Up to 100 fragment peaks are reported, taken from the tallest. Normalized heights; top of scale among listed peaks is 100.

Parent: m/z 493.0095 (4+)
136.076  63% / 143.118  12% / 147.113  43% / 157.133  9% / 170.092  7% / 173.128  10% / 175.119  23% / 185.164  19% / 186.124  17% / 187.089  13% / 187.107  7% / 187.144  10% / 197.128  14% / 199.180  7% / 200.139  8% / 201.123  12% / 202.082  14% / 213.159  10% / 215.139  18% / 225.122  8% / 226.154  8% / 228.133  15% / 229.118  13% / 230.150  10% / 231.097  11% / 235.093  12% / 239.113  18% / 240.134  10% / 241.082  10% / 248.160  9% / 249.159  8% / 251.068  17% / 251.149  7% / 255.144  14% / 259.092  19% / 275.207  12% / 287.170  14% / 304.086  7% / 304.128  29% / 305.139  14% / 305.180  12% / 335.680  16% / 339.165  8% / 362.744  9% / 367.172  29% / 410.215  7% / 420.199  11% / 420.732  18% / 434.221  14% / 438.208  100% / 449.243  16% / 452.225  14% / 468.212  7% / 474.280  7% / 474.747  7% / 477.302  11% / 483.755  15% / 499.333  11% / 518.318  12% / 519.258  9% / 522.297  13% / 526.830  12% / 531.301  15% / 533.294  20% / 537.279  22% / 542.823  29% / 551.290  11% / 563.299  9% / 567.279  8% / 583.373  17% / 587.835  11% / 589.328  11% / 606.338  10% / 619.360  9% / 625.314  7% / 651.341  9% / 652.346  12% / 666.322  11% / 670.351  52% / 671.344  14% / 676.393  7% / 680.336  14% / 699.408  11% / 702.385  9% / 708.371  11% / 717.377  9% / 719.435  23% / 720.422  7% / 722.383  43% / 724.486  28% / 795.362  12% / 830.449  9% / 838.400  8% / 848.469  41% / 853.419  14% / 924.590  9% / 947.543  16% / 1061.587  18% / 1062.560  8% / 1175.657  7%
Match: HTQAVEELNVELETTKK (firm)
Calculated monoisotopic mass: 1968.0164 Da
Intensity explained: 32%
Bond coverage: 14 of 16
Neutral mass: 1968.009 Da
Order not fixed by the main ion series: H1-T2
Fragment ions: 438.208 b4+, 147.113 y1+, 848.469 y7+, 367.172 b3+, 719.435 y6+, 537.279 b5+, 239.113 b2+, 1061.587 y9+, 947.543 y8+, 531.301 y9++, 522.297 y9-H2O++, 652.346 y11++, 275.207 y2+, 795.362 b7+, 589.328 y5-NH3+, 708.371 y12-NH3++, 666.322 b6+, 587.835 y10++, 477.302 y4+, 420.199 b4-H2O+, 606.338 y5+, 230.150 y4-H2O++, 830.449 y7-H2O+, 519.258 b5-H2O+, 474.280 y8++, 410.215 a4+

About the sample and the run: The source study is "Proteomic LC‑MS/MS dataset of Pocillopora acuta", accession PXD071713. Taxonomy: Pocillopora acuta. Recorded for this sample: material: whole larvae (pool of 10); time: stage 4 settler. Enzyme: trypsin. These are HCD spectra acquired on Q Exactive HF.